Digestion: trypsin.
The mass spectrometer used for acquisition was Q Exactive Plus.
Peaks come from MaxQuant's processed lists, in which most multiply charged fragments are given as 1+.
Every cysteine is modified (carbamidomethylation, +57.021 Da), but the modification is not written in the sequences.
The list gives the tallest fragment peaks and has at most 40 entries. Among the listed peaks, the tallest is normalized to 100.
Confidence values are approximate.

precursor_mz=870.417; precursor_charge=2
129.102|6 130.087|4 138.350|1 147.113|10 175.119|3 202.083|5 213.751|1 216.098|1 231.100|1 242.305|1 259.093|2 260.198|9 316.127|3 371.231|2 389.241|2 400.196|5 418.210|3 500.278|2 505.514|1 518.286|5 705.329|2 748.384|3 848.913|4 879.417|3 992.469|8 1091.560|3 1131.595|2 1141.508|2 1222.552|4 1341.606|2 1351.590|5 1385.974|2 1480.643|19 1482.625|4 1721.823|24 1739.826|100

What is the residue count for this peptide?
A total of 16 residues.

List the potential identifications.
GRADTGFGVMTEEELK [99%]

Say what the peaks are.
129.102 (y1-H2O), 130.087 (y1-NH3), 147.113 (y1), 260.198 (y2), 371.231 (y3-H2O), 389.241 (y3), 400.196 (b4), 500.278 (y4-H2O), 518.286 (y4), 705.329 (b7), 748.384 (y6), 879.417 (y7), 992.469 (b10), 1222.552 (b12), 1351.590 (b13), 1480.643 (b14), 1739.826 (parent)

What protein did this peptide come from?
Bifunctional protein HldE (hldE, A0A7H8UCX4), residues 314 to 329; it is shared, with other genes numbering 1.

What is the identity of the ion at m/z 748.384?
m/z 748.384 is assigned as y6, that is, the last 6 residues (TEEELK), charge 1+.

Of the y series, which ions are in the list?
y1, y2, y3, y4, y6 and y7.

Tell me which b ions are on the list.
b4, b7, b10, b12, b13 and b14.